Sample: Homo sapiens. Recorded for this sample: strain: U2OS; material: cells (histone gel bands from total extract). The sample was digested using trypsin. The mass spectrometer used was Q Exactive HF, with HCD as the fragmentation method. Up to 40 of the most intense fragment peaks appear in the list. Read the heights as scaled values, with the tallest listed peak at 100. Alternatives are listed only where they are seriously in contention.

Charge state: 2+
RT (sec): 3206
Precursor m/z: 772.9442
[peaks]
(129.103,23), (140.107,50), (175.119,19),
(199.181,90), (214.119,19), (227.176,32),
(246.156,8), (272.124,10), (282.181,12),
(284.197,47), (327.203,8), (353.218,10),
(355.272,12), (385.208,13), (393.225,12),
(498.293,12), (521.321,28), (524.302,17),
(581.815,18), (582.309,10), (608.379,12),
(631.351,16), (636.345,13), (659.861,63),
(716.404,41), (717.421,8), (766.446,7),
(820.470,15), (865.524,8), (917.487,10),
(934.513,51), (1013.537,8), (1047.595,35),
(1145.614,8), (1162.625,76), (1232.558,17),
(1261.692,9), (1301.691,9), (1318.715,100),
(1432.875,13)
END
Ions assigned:
1318.715,y11
199.181,a2
1162.625,y9
659.861,y11++
934.513,y7
284.197,b3
716.404,y12++
1047.595,y8
227.176,b2
521.321,y4
175.119,y1
581.815,y9++
524.302,y8++
631.351,y10++
820.470,y6
385.208,internal IGVD
636.345,y5
498.293,b5
393.225,y3
917.487,y7-NH3
272.124,internal GVD
1301.691,y11-NH3
1261.692,y10
246.156,y2
Rank 1: IIGVDINK(prop)DKFAR
Certainty: highly likely, 90%
Molecular formula: C70H117N19O20; Precursor mass error: +1.0 ppm; Explained intensity: 77%; Bond coverage: 12 of 12; Protein match: Alcohol dehydrogenase class-3 (ADH5, P11766); Species: Homo sapiens; Precursor neutral mass: 1543.874 Da; Residues whose order the peaks leave open: none